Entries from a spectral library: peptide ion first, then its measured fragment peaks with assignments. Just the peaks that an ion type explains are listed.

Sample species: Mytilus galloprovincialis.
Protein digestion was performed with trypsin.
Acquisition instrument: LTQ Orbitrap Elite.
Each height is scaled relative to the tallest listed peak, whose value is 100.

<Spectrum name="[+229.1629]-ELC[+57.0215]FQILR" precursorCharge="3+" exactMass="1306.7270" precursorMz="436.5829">
<mz>120.080 472.296 359.212 632.325 401.286 529.343 512.317 175.119 604.330 676.414 444.301 271.176 288.202 230.169 331.218 101.070 779.394 158.092 907.450 751.397 659.386 199.180 227.174</mz>
<intensity>100.0 93.5 93.2 68.9 46.0 45.8 37.0 36.4 33.1 31.6 19.9 18.5 17.2 16.1 15.9 10.3 8.6 7.9 7.3 7.2 7.0 6.9 5.7</intensity>
<assignment>"imm F" "b2" "b1" "b3" "y3" "y4" "y4-NH3" "y1" "a3" "y5" "a2" "y2-NH3" "y2" "intact tag" "a1" "imm Q" "b4" "y1-NH3" "b5" "a4" "y5-NH3" "int. IL-CO" "int. IL"</assignment>
</Spectrum>
Probability correct: 99%

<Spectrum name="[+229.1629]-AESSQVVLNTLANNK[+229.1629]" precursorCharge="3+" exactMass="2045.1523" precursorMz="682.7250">
<mz>732.371 831.440 930.509 675.398 230.170 604.358 704.374 604.312 788.478 803.440 490.319 376.275 1043.586 1003.560 517.279 198.086 658.368 430.248 586.300 216.097 1116.647</mz>
<intensity>100.0 67.8 38.9 29.2 25.7 21.2 15.3 14.1 12.4 12.3 11.6 10.2 9.5 7.1 7.1 6.4 5.1 4.9 4.6 3.9 3.7</intensity>
<assignment>"b5" "b6" "b7" "y4" "intact tag" "y3" "a5" "b4" "y5" "a6" "y2" "y1" "b8" "y7" "b3" "int. SQ-H2O" "y4-NH3" "b2" "b4-H2O" "int. SQ" "y8"</assignment>
</Spectrum>
Probability correct: 99%

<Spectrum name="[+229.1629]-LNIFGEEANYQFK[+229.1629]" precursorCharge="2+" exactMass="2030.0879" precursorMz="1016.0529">
<mz>230.171 457.299 343.253 1032.552 570.385 1217.642 542.389 315.260 523.347 429.304 717.452 814.460 903.513 651.406</mz>
<intensity>100.0 63.5 48.4 38.4 35.6 35.0 33.0 23.4 23.3 20.5 17.8 15.9 14.9 14.2</intensity>
<assignment>"intact tag" "b2" "b1" "b7" "b3" "b9" "a3" "a1" "y2" "a2" "b4" "y4" "b6" "y3"</assignment>
</Spectrum>
Probability correct: 99%

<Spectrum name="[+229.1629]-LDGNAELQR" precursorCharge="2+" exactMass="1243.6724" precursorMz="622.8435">
<mz>787.406 829.425 700.384 230.170 175.119 629.345 801.431 902.432 458.281 416.261 286.151 942.504 672.389 315.259 343.255 303.178 601.350 101.071 713.356 914.508 242.151 158.092</mz>
<intensity>100.0 85.1 48.6 47.7 44.0 43.2 31.1 28.9 24.8 21.3 17.6 16.2 16.1 9.4 8.7 8.1 6.3 6.1 5.6 5.5 5.2 5.0</intensity>
<assignment>"y7" "b6" "b5" "intact tag" "y1" "b4" "a6" "y8" "b2" "y3" "y2-NH3" "b7" "a5" "a1" "b1" "y2" "a4" "imm Q" "y6-NH3" "a7" "int. LQ" "y1-NH3"</assignment>
</Spectrum>
Probability correct: 99%